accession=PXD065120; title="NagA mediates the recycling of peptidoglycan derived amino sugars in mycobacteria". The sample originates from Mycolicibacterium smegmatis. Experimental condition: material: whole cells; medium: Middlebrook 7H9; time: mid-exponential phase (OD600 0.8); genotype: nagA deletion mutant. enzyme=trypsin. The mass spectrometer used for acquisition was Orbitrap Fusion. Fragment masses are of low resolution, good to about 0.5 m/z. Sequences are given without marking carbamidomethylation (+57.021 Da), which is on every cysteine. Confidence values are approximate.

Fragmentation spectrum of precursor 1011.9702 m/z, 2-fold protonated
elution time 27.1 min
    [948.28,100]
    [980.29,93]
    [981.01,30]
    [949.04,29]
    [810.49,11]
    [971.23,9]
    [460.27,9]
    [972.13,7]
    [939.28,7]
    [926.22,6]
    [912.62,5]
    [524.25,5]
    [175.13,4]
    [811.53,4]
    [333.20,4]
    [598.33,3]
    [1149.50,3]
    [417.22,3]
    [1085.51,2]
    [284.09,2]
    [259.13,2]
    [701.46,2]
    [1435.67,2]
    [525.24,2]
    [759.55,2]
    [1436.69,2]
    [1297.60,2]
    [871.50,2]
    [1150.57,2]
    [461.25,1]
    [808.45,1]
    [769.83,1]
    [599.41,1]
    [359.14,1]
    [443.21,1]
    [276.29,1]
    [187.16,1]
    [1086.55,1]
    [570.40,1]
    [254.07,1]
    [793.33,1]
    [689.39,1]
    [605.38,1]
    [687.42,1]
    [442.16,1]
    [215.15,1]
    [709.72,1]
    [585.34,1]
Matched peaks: 175.13 is y1+; 524.25 is y4+; 598.33 is b5+; 810.49 is b7+; 259.13 is y2-NH3+; 939.28 is y8-H2O+; 525.24 is y4+ 13C; 599.41 is b5+ 13C; 811.53 is b7+ 13C
Best match: ITLNRPDAANGM[Oxidation]NDTM[Oxidation]TR
Match probability: 90%
Not ruled out: none
Monoisotopic mass: 2021.9259 Da; Error: -0.0 ppm; Backbone bonds with an ion: 4 of 17; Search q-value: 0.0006; From protein: Enoyl-CoA hydratase/isomerase (MSMEG_4299, A0R088); Position in protein: 20-37; Protein's organism: Mycolicibacterium smegmatis; Residues the ladder does not order: I1-R5, P6-D7, A8-D14, T15-T17